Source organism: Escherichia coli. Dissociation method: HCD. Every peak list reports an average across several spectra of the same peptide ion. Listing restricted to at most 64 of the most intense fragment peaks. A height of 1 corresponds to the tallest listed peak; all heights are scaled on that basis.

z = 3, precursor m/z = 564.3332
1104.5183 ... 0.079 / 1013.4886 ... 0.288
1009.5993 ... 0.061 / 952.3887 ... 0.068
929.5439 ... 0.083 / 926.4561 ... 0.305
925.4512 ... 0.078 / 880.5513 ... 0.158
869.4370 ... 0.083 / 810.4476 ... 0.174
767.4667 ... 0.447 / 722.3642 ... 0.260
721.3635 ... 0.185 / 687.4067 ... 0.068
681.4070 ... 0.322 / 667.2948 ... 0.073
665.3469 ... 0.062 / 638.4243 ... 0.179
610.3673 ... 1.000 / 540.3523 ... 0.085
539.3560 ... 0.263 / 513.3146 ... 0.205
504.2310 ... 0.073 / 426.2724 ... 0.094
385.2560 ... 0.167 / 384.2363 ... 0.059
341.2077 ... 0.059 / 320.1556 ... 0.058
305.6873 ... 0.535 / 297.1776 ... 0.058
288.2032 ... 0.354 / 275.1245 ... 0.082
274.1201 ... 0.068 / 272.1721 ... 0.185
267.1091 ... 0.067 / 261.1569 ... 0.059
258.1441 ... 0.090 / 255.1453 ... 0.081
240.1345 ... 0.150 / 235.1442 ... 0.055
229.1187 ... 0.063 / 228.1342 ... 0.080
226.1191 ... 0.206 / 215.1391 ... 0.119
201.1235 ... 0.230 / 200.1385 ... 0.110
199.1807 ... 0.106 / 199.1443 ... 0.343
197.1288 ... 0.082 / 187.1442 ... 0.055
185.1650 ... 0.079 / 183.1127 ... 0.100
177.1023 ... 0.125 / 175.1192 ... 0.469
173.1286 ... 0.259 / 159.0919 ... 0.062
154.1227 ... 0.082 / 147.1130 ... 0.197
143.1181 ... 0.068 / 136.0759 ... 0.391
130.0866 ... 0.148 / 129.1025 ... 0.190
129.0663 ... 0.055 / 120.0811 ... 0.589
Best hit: NLK(pam)IVELEAPQLPR [almost certain, 99%]
Formula: C76H131N21O22; Monoisotopic mass: 1689.9778 Da; Intensity explained: 32%; Species: Escherichia coli
Interpreted peaks:
* 610.37 = y5
* 305.69 = y5(2+)
* 175.12 = y1
* 681.41 = y6
* 513.31 = y4
* 272.17 = y2
* 810.45 = y7
* 385.26 = y3
* 200.14 = a2
* 540.35 = b4
* 255.15 = y2-17
* 228.13 = b2
* 341.21 = y6(2+)
* 297.18 = y5-17(2+)